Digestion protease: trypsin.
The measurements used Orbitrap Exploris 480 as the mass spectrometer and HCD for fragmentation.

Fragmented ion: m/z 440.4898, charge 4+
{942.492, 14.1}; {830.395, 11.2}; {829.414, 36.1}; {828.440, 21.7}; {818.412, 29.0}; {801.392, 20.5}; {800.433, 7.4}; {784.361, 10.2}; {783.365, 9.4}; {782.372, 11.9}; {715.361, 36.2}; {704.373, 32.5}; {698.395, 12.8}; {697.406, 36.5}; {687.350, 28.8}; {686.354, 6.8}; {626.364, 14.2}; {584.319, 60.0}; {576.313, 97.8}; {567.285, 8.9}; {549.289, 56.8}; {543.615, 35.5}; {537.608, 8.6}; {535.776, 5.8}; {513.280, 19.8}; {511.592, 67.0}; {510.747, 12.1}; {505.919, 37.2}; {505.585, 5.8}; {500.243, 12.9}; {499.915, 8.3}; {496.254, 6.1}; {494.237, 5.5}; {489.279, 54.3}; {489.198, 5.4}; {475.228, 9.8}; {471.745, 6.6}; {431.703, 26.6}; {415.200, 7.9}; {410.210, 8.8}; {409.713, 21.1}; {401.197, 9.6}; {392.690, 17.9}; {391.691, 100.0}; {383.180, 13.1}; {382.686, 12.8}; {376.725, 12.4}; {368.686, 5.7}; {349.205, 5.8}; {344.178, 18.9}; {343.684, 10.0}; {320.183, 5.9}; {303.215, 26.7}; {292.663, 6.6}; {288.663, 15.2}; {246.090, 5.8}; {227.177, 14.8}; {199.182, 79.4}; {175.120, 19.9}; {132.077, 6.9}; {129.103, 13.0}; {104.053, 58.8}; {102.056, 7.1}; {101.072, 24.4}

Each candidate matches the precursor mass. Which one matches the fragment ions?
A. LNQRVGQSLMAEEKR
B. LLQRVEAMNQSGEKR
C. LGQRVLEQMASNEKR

LLQRVEAMNQSGEKR, labeled B. Series b and y, matched ions: 3 for A, 13 for B and 4 for C.

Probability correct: 99%
Peaks accounted for: 175.12: y1 +R, 303.22: y2 +K, 489.28: y4 +GE, 576.31: y5 +S, 288.66: y5(2+), 704.37: y6 +Q, 818.41: y7 +N, 409.71: y7(2+), 475.23: y8(2+) +M, 510.75: y9(2+) +A, 511.59: y13(3+), 549.29: y14(3+) +L, 227.18: b2 +LL, 686.35: y6-H2O, 687.35: y6-NH3, 343.68: y6-H2O(2+), 344.18: y6-NH3(2+), 801.39: y7-NH3, 401.20: y7-NH3(2+), 199.18: a2, 246.09: internal MN, 513.28: internal QRVE, 101.07: immonium Q, 102.06: immonium E, 104.05: immonium M